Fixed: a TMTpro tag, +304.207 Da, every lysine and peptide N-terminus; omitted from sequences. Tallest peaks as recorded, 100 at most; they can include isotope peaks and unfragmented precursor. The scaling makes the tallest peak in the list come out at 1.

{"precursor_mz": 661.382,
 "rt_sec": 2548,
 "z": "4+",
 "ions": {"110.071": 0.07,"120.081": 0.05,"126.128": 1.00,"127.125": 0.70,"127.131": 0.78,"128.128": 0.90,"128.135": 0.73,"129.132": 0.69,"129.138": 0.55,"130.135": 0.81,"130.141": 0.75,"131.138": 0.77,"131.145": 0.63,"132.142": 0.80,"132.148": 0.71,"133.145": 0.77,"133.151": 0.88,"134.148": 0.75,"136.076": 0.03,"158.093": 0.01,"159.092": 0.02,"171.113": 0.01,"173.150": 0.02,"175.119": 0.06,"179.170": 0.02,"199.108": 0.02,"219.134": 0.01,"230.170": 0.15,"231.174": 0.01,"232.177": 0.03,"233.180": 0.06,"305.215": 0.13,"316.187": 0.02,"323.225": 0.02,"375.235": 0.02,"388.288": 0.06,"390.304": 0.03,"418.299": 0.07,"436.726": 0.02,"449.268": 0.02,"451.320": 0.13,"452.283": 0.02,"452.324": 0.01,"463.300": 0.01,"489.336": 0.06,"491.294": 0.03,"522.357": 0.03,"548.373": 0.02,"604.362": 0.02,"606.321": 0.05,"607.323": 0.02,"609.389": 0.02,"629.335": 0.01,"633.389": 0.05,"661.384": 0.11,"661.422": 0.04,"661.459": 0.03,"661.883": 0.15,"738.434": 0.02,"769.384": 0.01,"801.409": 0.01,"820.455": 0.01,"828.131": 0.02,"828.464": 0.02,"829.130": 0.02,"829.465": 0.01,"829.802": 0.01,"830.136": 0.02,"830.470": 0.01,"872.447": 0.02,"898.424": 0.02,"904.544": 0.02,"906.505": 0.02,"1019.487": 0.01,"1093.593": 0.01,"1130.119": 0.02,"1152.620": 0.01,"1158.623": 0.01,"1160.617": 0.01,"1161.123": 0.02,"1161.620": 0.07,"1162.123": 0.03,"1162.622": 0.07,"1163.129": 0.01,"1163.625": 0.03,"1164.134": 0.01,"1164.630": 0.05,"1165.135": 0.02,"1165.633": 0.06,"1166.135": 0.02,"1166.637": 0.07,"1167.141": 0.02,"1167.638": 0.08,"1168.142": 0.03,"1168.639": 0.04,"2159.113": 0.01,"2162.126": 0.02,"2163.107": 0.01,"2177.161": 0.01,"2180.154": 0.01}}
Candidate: WDYEKNEWKK
Certainty: 0.90
Lower-ranked matches: n/a
Mods: only the fixed ones
Intensity explained: 85%
Cleavages seen: 5 of 9
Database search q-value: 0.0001
From protein: Cytochrome c oxidase subunit 4 isoform 1, mitochondrial (COX4I1, P13073)
Organism: Homo sapiens
Measured neutral mass: 2641.499 Da
Labelled peaks: [(126.13, "reporter ion"), (127.13, "reporter ion"), (127.13, "reporter ion"), (128.13, "reporter ion"), (128.14, "reporter ion"), (129.13, "reporter ion"), (129.14, "reporter ion"), (130.14, "reporter ion"), (130.14, "reporter ion"), (131.14, "reporter ion"), (131.15, "reporter ion"), (132.14, "reporter ion"), (132.15, "reporter ion"), (133.15, "reporter ion"), (133.15, "reporter ion"), (134.15, "reporter ion"), (136.08, "Y immonium"), (159.09, "W immonium"), (305.22, "intact tag"), (451.32, "y(1)"), (452.32, "y(1) isotope"), (463.30, "a(1)"), (491.29, "b(1)"), (606.32, "b(2)"), (607.32, "b(2) isotope"), (661.38, "p 4+"), (769.38, "b(3)"), (898.42, "b(4)")]

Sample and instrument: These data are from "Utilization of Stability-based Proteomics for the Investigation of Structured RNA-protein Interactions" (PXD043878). This one is from Homo sapiens. Digested with trypsin. Spectra were acquired by HCD fragmentation; the instrument was Orbitrap Exploris 480.